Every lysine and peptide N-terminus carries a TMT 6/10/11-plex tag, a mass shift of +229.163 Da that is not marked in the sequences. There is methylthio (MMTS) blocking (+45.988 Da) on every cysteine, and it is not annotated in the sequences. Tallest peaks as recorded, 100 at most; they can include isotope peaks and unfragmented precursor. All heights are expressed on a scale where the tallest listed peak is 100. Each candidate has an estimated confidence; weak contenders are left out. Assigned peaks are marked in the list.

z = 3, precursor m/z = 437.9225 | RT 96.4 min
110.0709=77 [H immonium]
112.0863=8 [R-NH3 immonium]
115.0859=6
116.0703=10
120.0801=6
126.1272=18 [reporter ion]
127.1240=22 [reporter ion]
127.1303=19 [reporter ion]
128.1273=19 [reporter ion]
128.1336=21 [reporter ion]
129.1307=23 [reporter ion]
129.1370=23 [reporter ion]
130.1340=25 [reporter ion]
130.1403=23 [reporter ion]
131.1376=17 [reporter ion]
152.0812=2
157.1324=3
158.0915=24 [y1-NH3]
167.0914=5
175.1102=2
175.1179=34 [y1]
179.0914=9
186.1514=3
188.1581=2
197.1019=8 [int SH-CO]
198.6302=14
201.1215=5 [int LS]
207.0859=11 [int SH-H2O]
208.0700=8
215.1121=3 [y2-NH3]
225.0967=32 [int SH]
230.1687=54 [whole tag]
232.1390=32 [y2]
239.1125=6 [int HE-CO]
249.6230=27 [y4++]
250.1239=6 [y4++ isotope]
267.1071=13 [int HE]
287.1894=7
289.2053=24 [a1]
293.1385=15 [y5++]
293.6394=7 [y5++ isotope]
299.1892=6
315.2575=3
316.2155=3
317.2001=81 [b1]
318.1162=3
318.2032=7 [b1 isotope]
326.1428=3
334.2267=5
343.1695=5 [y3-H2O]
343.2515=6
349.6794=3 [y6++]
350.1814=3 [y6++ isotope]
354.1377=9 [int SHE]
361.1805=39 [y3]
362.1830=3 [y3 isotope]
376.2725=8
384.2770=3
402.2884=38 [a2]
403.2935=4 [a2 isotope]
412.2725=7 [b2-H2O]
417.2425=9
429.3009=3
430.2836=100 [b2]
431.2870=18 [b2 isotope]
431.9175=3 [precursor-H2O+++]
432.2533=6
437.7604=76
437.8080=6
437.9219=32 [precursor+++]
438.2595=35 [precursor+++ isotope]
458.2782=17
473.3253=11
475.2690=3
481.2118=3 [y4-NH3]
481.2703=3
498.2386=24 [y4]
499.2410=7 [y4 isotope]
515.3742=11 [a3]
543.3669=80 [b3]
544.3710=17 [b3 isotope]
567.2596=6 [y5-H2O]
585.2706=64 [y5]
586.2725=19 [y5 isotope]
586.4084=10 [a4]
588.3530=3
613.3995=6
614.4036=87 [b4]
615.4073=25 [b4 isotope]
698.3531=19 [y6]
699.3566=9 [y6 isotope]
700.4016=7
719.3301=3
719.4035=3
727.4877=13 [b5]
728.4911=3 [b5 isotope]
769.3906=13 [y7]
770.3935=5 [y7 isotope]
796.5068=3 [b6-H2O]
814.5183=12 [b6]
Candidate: SILALSHEGR [99%]
PTMs: only the fixed ones
Molecular formula: C54[13C]4H99N16[15N]O17
Precursor mass error: -4.0 ppm
Share of listed intensity explained: 84%
Cleavages seen: 9 of 9
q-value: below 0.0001

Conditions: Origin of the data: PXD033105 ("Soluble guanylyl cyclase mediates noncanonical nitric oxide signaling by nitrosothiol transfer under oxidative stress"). Organisms in this study: Mus musculus and Rattus norvegicus. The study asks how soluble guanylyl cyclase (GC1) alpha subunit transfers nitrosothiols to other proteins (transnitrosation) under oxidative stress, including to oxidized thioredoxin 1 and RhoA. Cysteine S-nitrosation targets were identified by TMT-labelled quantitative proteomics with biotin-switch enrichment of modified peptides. Enzyme used for proteolysis: trypsin. MS/MS acquired on Q Exactive HF.